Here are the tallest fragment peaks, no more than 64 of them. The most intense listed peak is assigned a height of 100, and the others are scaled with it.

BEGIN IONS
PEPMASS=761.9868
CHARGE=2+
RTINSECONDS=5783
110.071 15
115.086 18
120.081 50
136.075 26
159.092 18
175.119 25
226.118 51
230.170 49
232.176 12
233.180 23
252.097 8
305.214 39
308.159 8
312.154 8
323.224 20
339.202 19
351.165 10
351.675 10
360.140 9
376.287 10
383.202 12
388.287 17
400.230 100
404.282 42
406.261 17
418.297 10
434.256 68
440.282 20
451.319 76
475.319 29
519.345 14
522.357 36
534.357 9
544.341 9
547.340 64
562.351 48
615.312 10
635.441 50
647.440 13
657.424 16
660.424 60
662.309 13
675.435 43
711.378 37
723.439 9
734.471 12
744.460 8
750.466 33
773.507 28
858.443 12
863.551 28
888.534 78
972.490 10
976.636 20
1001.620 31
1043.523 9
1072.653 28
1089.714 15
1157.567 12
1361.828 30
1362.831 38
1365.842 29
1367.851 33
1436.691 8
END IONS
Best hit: (+304.21)-ELLLDLAK(+304.21)
ID confidence: low
Runners-up: (+304.21)-ELILDIAK(+304.21), low
Mass alone cannot separate the I and L versions.
Neutral mass: 1521.959 Da
Fragment matches for the first candidate: b5 (888.534); y1 (451.319); b1 (434.256); b2 (547.340); b3 (660.424); y3 (635.441); intact tag (305.214); y2 (522.357); y4 (750.466); b6 (1001.620); y5 (863.551); b7 (1072.653); b4 (773.507); y6 (976.636); a1 (406.261); y7 (1089.714); a2 (519.345)

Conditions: Biological source: Homo sapiens. Proteins were digested with trypsin. Mass spectrometer: Orbitrap Exploris 480. Fragmentation method: HCD.